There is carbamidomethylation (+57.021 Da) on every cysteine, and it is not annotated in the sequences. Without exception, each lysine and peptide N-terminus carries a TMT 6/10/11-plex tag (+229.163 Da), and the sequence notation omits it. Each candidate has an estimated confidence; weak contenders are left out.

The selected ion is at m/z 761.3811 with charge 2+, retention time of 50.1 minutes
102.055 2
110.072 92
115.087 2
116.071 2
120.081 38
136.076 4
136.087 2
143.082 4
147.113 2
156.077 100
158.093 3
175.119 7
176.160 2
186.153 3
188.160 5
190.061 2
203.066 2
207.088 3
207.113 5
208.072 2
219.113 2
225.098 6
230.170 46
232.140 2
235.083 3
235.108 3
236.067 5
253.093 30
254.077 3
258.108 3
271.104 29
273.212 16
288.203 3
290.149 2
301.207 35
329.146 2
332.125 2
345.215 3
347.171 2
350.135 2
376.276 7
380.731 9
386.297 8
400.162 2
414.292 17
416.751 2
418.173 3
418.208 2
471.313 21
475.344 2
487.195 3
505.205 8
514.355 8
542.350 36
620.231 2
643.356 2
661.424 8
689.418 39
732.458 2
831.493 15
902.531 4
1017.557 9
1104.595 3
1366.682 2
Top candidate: AIGAFAAADSFDH 99%
Modified residues: only the fixed ones | Mass error: +0.9 ppm | Backbone bonds with an ion: 11 of 12 | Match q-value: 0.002 | Protein's organism: Mus musculus | Observed mass: 1520.748 Da | Stretches of unproven order: none
Marked peaks: 156.077 y1; 110.072 imm. H; 230.170 intact tag; 689.418 b5; 120.081 imm. F; 542.350 b4; 301.207 b1; 253.093 y2-H2O; 271.104 y2; 471.313 b3; 414.292 b2; 273.212 a1; 831.493 b7; 1017.557 b9; 505.205 y4; 514.355 a4; 386.297 a2; 661.424 a5; 207.113 internal SF-CO; 143.082 internal AA; 902.531 b8; 487.195 y4-H2O; 418.173 y3; 1104.595 b10; 235.108 internal SF; 258.108 internal AAD; 290.149 internal AFA; 400.162 y3-H2O; 1366.682 b12; 620.231 y5; 219.113 internal AF; 332.125 internal DSF-H2O; 350.135 internal DSF; 203.066 internal DS; 347.171 internal GAFA; 329.146 internal AAAD; 115.087 internal AA-CO

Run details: The origin of the sample is Mus musculus. Muscle cryosections lysed in SDS, filter-aided digestion with trypsin, TMT10plex labelling, IPG-IEF pH 3.7-4.9 peptide fractionation; nanoLC C18 with DMSO/formic acid gradient, Q Exactive data-dependent top-5 HCD. Sample conditions: strain: C57BL/6 background; material: tibialis anterior muscle; health: mixed: healthy and Duchenne muscular dystrophy models; time: 80 weeks of age; multiplexed genotypes: wild type, mdx, mdx52 (3 mice each); fraction: IEF fraction 24. The sample was digested using trypsin. Mass spectrometer: Q Exactive. Fragmentation method: HCD.